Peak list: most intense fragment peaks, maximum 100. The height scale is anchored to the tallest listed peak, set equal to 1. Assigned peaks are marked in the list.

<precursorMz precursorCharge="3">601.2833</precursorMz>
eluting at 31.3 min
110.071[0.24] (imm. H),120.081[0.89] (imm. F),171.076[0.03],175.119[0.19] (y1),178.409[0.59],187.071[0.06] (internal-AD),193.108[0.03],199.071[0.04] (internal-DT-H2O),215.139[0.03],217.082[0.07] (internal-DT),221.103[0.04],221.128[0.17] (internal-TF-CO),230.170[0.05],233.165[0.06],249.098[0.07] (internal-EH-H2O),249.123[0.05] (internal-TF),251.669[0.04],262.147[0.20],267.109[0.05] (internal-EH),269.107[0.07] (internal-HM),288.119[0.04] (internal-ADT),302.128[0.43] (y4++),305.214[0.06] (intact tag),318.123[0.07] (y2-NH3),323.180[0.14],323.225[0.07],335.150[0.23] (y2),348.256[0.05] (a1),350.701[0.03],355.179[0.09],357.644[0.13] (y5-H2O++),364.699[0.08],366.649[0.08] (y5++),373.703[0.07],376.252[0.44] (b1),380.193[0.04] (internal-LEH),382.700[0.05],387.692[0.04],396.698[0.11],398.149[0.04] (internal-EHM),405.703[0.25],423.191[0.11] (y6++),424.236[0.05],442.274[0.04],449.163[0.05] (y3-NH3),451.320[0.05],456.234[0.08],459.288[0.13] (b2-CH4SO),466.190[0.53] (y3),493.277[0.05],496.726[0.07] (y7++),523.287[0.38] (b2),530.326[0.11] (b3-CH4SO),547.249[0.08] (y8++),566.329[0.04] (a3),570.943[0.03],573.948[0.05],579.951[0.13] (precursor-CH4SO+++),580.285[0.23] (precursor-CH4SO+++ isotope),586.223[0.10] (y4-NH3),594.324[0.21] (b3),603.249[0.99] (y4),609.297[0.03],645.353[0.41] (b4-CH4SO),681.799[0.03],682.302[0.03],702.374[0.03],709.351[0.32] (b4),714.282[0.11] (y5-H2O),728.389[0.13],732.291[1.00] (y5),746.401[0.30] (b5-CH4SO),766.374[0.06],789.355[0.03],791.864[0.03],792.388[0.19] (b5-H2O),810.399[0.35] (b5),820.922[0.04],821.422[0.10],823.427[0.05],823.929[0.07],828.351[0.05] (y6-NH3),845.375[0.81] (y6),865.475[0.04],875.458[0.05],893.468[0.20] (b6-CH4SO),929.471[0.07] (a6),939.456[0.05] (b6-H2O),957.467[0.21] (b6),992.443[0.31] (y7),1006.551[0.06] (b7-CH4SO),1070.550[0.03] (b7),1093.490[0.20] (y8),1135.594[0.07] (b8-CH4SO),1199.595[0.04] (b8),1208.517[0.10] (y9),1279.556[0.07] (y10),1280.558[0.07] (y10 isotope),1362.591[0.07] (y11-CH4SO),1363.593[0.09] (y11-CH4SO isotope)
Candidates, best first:
1. (tmtpro)-AM(ox)ADTFLEHMC(cam)R (very high, 99%)
Modified residues: a TMTpro tag on the N-terminus, oxidation on M2 and carbamidomethylation on C11
Elemental formula: C69[13C]7H121N19[15N]2O23S3
Theoretical neutral mass: 1800.8282 Da
Share of listed intensity explained: 80%
Bonds covered: 11 of 11
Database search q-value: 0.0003
Source protein: Pyruvate kinase PKM (PKM, P14618)
Residues: 21-32
Taxon: Homo sapiens
Order not shown by the fragments: none

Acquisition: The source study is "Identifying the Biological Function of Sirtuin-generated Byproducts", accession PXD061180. Organism of origin: Homo sapiens. Sample conditions: strain: HCT116; material: cell lysate; extract: soluble fraction after 48-58 °C heat gradient; multiplexed treatments: water control, O-acetyl-ADP-ribose, ADP-ribose, nicotinamide, NAD, AMP (1 mM each). Peptides were generated by digestion with trypsin. Instrument and fragmentation method: Orbitrap Fusion Lumos, HCD.